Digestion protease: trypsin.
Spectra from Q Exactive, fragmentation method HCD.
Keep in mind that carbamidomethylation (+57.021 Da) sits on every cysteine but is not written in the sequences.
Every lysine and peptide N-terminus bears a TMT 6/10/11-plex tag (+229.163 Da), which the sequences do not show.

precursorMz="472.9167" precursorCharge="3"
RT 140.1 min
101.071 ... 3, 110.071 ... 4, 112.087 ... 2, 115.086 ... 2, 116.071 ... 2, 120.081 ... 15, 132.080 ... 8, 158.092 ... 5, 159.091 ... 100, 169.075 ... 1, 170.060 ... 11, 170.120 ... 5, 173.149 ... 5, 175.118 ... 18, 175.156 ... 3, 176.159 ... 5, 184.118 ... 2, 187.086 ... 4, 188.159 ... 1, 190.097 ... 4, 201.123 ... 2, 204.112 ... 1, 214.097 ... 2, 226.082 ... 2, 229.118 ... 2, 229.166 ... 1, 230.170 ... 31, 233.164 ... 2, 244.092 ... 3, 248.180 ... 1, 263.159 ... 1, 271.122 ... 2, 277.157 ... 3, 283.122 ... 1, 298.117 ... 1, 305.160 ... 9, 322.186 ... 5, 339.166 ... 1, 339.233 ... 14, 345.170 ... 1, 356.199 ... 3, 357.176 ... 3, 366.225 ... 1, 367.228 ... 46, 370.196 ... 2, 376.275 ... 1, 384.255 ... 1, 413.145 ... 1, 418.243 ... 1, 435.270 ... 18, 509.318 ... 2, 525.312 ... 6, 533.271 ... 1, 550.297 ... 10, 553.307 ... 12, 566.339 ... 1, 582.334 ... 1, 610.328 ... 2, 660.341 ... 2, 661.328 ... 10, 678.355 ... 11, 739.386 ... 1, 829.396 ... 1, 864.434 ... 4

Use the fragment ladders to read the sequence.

The 3+ precursor at m/z 472.9167 corresponds to a neutral mass of 1415.728 Da.

y series (read from the C-terminus; start 19.018, water plus a proton):
y1 175.118: +156.100 = R
y2 322.186: +147.068 = F
y3 435.270: +113.084 = L/I
y4 550.297: +115.027 = D
y5 678.355: +128.058 = Q
y6 864.434: +186.079 = W
Gap from the last y ion to MH+: 552.30 = possibly H + W, after taking off the terminal +229.16 (order not shown)

b-ion series, N-terminus onward, starting at 1.007 (a proton):
b1 367.228: +366.221 = H with the terminal +229.16
b2 553.307: +186.079 = W
b3 739.386: +186.079 = W

The assignment is HWWQDLFR, and calculation gives its mass as 1415.730 Da. Caveat: nothing in these steps tells L from I.

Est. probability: 99%
Fragment matches: immonium W (159.091); b1 (367.228); tag ion (230.170); y1 (175.118); y3 (435.270); immonium F (120.081); a1 (339.233); b2 (553.307); y5 (678.355); y4 (550.297); y5-NH3 (661.328); y2-NH3 (305.160); a2 (525.312); y1-NH3 (158.092); y2 (322.186); y6 (864.434); immonium H (110.071); internal QD (244.092); b2++ (277.157); immonium Q (101.071); internal QDL (357.176); internal DL-CO (201.123); y5-H2O (660.341); b1++ (184.118); internal DL (229.118); immonium R-NH3 (112.087); b3++ (370.196); y3-NH3 (418.243); y4-NH3 (533.271); b3 (739.386)